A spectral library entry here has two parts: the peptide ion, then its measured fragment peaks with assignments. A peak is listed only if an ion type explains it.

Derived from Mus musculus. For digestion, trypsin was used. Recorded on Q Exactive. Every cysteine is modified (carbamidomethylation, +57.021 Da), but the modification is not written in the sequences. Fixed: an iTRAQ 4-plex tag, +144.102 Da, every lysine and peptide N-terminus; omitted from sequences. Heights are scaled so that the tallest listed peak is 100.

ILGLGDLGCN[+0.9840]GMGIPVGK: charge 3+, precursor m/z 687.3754
104.05 5 Imm-M
133.04 6 Imm-C(cam)
145.11 11 intact tag
169.13 13 int(PV-CO)
197.13 5 int(PV)
230.20 4 a1
258.19 8 b1
272.68 13 y4++
291.21 14 y1
333.09 5 int(GCN[+0.9840])
348.24 57 y2
371.28 5 b2
428.30 13 b3
447.30 20 y3
513.39 7 a4
526.35 3 y4-H2O
541.38 16 b4
544.36 100 y4
598.41 7 b5
657.44 2 y5
713.43 49 b6
826.52 15 b7
883.54 13 b8
1015.58 3 a9
1043.57 6 b9
1158.59 3 b10
1187.62 2 a11
1215.62 8 b11
1403.68 3 b13
Reliability: almost certain

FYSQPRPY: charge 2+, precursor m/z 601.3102
101.07 7 Imm-Q
112.09 6 Imm-R-NH3
120.08 10 Imm-F
136.08 23 Imm-Y
145.11 52 intact tag
264.18 13 a1
279.13 67 y2
292.18 33 b1
418.21 10 y3-NH3
455.24 9 b2
462.24 11 b6++
515.26 22 y4-NH3
524.26 13 b3-H2O
532.29 38 y4
542.27 12 b3
642.34 8 a4
652.32 13 b4-H2O
660.34 8 y5
670.33 20 b4
747.38 61 y6
910.44 100 y7
Reliability: almost certain

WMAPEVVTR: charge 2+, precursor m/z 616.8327
145.11 60 intact tag
158.09 19 y1-NH3
159.09 16 Imm-W
175.12 100 y1
259.14 8 y2-NH3
326.17 19 int(PEV)
331.19 28 b1
425.24 11 int(PEVV)
462.23 14 b2
474.30 20 y4
533.27 20 b3
700.40 46 y6
759.36 14 b5
771.44 29 y7
902.48 63 y8
Reliability: almost certain